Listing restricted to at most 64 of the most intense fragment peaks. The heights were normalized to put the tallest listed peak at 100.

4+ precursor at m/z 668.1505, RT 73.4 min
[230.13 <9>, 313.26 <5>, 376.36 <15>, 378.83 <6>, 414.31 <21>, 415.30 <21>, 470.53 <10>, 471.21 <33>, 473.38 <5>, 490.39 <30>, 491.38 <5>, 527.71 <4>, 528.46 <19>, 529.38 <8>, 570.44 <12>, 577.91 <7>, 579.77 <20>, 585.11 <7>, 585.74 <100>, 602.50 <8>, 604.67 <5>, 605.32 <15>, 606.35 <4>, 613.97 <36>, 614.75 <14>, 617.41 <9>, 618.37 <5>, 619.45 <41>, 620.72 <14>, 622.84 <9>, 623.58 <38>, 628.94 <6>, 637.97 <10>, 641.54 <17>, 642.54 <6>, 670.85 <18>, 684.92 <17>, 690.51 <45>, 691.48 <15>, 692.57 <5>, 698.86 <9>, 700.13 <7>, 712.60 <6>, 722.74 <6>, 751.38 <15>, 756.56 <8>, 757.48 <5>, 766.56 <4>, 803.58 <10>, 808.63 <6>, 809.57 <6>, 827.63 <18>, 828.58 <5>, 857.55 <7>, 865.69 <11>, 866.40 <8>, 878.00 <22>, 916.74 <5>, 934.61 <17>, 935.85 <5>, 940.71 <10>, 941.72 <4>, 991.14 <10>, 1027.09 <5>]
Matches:
- [TMT6plex]-AAVVADALNDGIGK[TMT6plex]LLAENK[TMT6plex]: 99%
Mods: a TMT 6/10/11-plex tag on the N-terminus, a TMT 6/10/11-plex tag on K14 and a TMT 6/10/11-plex tag on K20; Elemental formula: C110[13C]12H208N27[15N]3O35; Theoretical neutral mass: 2668.5732 Da; Matched intensity: 63%; Stretches of unproven order: A1-V4, I12-G13
Peak assignments: y1 (376.36), y2 (490.39), y3 (619.45), y4 (690.51), y5 (803.58), y6 (916.74), y9 2+ (722.74), y10 2+ (751.38), y11 2+ (808.63), y12 2+ (865.69), b4 (570.44), b5 (641.54), b6 (756.56), b7 (827.63), b7 2+ (414.31), b8 (940.71), b10 2+ (585.74), b11 2+ (613.97), b13 2+ (698.86), b14 2+ (878.00), y2-NH3 (473.38), y3-NH3 (602.50), b5-H2O (623.58), b3 or b8 2+ (471.21), y2 iso1 (491.38), b5 iso1 (642.54), y4 iso1 (691.48), b6 iso1 (757.48), b7 iso1 (828.58), b8 iso1 (941.72)

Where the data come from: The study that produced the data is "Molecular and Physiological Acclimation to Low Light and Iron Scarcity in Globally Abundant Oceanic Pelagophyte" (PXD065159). This sample is of Pelagomonas calceolata origin. Sample details: strain: CCMP1756; material: cells; medium: Aquil synthetic seawater; mixed conditions: iron replete, deplete and resupply at high and low light, day and night, plus pooled reference; fraction: 10. Digestion protease: trypsin. Acquired on LTQ Orbitrap Velos with CID. Low-resolution MS/MS; allow 0.5 m/z on fragment masses.